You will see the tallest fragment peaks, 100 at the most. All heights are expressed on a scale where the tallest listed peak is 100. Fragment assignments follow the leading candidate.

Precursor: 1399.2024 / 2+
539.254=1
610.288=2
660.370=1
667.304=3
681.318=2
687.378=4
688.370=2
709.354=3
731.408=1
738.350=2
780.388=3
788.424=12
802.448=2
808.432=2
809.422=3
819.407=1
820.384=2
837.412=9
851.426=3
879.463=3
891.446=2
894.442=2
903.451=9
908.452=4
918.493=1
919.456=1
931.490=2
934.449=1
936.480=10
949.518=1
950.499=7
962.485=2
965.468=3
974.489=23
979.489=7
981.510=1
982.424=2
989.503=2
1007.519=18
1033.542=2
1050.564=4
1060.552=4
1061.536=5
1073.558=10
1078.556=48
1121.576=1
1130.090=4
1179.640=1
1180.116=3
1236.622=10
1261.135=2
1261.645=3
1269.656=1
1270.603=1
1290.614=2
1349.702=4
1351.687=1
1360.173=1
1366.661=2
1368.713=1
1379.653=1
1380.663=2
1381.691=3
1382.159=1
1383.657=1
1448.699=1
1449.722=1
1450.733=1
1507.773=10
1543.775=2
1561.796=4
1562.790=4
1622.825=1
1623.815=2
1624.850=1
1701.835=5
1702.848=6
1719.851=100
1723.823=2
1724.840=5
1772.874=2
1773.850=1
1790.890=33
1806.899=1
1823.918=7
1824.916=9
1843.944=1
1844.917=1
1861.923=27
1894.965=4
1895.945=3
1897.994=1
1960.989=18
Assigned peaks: 539.254 = b4, 667.304 = b5, 687.378 = y6, 788.424 = y7, 809.422 = a7, 819.407 = b7-H2O, 820.384 = b7-NH3, 837.412 = b7, 851.426 = y16-H2O 2+, 903.451 = y8, 919.456 = b8-NH3, 936.480 = b8, 974.489 = y9, 989.503 = b9-H2O, 1007.519 = b9, 1050.564 = a10, 1060.552 = b10-H2O, 1061.536 = b10-NH3, 1073.558 = y10, 1078.556 = b10, 1121.576 = y22-NH3 2+, 1130.090 = y22 2+, 1236.622 = y11, 1261.135 = y24 2+, 1261.645 = y24 2+ 13C, 1349.702 = y12, 1448.699 = b14, 1507.773 = y14, 1543.775 = b15-H2O, 1561.796 = b15, 1562.790 = b15 13C, 1701.835 = y16-H2O, 1702.848 = y16-H2O 13C, 1719.851 = y16, 1724.840 = b16, 1772.874 = y17-H2O, 1773.850 = y17-NH3, 1790.890 = y17, 1806.899 = b17-NH3, 1823.918 = b17, 1824.916 = b17 13C, 1844.917 = y18-NH3, 1861.923 = y18, 1894.965 = b18, 1960.989 = y19
ID: FEYVQGIVAAPDGTLYVADTGNDLIR, very strong, 99%
Elemental formula: C126H193N31O41; Calculated monoisotopic mass: 2796.3970 Da; Share of listed intensity explained: 82%; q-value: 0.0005; Stretches of unproven order: F1-E2, Y3-V4, G6-I7, P11-D12, G13-T14, G21-R26

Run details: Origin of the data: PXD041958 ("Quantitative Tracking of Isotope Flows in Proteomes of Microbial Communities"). The study develops a proteomic stable isotope probing method that identifies and quantifies 15N incorporation into thousands of proteins from microbial community samples. It was validated with acid mine drainage biofilm standards of known 15N enrichment and then used to follow 15N flow from established into regrowing biofilms over time. These runs are repeat injections of one dynamic SIP sample at the first time point. Experimental condition: organism: acid mine drainage microbial community; material: biofilm; time: time point 0; setting: laboratory bioreactor, 40 °C, aerobic. Enzymatic digestion was performed using trypsin. Which instrument and fragmentation? LTQ Orbitrap Velos and CID.